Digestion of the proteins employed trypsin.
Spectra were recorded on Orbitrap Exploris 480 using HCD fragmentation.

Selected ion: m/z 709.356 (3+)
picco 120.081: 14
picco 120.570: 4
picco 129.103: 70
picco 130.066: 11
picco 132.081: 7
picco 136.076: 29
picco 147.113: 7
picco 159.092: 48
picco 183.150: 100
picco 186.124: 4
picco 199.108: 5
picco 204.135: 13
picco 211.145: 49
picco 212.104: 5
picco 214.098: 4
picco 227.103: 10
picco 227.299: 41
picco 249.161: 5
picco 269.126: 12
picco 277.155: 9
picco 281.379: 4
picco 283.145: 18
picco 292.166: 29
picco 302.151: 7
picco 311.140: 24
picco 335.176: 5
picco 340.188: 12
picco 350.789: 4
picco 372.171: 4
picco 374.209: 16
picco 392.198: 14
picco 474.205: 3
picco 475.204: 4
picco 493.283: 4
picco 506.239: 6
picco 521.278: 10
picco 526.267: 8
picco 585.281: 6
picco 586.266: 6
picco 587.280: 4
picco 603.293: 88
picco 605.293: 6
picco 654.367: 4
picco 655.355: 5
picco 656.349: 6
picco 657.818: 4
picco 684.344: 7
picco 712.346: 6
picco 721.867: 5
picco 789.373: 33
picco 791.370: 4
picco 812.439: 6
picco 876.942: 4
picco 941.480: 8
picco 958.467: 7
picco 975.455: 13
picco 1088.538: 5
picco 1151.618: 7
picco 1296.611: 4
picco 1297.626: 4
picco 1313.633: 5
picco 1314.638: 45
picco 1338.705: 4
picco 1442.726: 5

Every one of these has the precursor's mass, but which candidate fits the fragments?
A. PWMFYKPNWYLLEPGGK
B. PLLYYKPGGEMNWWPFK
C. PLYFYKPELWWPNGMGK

Option C. The number of matched b and y ions is 2 for A, 3 for B and 22 for C.

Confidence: 0.99
Fragment ions:
m/z 120.081: immonium F
m/z 129.103: y1-H2O
m/z 136.076: immonium Y
m/z 147.113: y1
m/z 159.092: immonium W
m/z 183.150: a2
m/z 186.124: y2-H2O
m/z 199.108: internal PE-CO
m/z 204.135: y2
m/z 211.145: b2
m/z 212.104: internal PN
m/z 227.103: internal PE
m/z 249.161: internal LY-CO
m/z 269.126: internal PNG
m/z 277.155: internal LY
m/z 283.145: internal YF-CO
m/z 292.166: internal YK
m/z 302.151: y6 2+
m/z 311.140: internal YF
m/z 335.176: y3
m/z 340.188: internal PEL
m/z 374.209: b3
m/z 392.198: y4
m/z 474.205: internal YFY
m/z 493.283: a4
m/z 506.239: y5
m/z 521.278: b4
m/z 526.267: internal PELW
m/z 586.266: y6-NH3
m/z 603.293: y6
m/z 656.349: a5
m/z 657.818: y11 2+
m/z 684.344: b5
m/z 712.346: internal PELWW
m/z 721.867: y12 2+
m/z 789.373: y7
m/z 812.439: b6
m/z 876.942: y14 2+
m/z 958.467: y15 2+
m/z 975.455: y8
m/z 1088.538: y9
m/z 1151.618: b9
m/z 1314.638: y11
m/z 1442.726: y12